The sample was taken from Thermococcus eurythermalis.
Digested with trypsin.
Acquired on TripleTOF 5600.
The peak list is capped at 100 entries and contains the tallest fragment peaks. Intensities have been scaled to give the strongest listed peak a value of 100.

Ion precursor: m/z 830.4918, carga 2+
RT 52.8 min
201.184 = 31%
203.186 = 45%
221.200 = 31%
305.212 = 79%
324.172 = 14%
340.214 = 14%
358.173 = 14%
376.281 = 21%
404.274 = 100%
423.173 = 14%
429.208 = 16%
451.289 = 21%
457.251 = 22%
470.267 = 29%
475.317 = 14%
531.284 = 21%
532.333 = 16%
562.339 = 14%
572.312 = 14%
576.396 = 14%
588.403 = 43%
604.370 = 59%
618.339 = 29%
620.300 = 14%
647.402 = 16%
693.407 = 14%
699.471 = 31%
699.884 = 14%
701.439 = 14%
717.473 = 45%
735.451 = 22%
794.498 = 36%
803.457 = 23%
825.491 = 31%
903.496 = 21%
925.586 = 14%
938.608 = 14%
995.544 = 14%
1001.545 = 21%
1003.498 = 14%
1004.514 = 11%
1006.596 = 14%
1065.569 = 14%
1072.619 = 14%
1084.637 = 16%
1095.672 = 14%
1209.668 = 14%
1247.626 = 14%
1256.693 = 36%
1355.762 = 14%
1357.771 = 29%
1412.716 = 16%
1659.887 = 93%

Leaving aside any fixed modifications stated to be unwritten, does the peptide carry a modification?
Yes, the peptide bears an iTRAQ 8-plex tag on the N-terminus and an iTRAQ 8-plex tag on K9.

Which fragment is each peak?
794.498: y4, 1072.619: y6 +FM, 1256.693: y8 +AL, 404.274: b1 +[iTRAQ8plex]-V, 475.317: b2 +A, 588.403: b3 +L, 735.451: b4 +F, 1209.668: b8, 562.339: y2-H2O, 717.473: b4-H2O, 376.281: a1, 305.212: whole tag

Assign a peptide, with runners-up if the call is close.
[iTRAQ8plex]-VALFMTLEK[iTRAQ8plex]
Certainty: highly likely, 90%
Could also be: nothing close

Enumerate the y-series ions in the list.
y4, y6 and y8.

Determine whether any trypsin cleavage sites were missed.
The peptide contains none.

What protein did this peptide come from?
Cyclic 2,3-diphosphoglycerate synthetase (cpgS, A0A097QW99), residues 328 to 336.

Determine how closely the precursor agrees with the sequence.
The mass error is -12.1 ppm, as the calculated m/z is 830.5018.